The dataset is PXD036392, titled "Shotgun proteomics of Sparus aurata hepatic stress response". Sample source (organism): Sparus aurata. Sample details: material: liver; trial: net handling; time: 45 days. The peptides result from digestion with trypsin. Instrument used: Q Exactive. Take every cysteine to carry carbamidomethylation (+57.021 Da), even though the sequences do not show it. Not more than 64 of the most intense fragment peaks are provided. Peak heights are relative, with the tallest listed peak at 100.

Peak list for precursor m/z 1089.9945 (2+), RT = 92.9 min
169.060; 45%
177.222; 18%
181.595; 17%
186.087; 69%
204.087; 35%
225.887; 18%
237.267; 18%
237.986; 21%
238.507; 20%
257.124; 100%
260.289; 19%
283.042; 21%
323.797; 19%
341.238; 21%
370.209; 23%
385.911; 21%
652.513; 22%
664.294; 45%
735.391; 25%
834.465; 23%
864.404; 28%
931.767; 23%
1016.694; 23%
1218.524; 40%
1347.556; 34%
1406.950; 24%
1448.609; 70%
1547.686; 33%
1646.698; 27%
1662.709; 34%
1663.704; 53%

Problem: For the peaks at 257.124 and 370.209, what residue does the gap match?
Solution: Spacing 113.085 -> leucine or isoleucine (L/I), residue mass 113.084.

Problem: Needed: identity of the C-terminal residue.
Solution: The residue is lysine (K).

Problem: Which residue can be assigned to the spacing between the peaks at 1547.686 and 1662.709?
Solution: Observed difference: 115.023. Matching residue: aspartate (D). Residue mass: 115.027.

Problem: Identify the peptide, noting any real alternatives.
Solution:
1) GQALFDVTEGCHLSCLDEK, probability 0.98

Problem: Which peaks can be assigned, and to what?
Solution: 257.124 b3, 1448.609 y12, 186.087 b2, 1663.704 y14 13C, 169.060 b2-NH3, 664.294 y5, 1218.524 y10, 1662.709 y14, 1347.556 y11, 1547.686 y13, 864.404 y7, 370.209 b4

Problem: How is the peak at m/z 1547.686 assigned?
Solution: m/z: 1547.686 | Ion: y13 | Description: the last 13 residues (VTEGCHLSCLDEK), charge 1+

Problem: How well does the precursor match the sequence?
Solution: Calculated m/z: 1089.9934; error: +1.1 ppm.

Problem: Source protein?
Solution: Tripeptidyl-peptidase 1 (TPP1, A0A671XFY0), residues 523 to 541.

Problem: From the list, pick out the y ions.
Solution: y5, y7, y10, y11, y12, y13 and y14.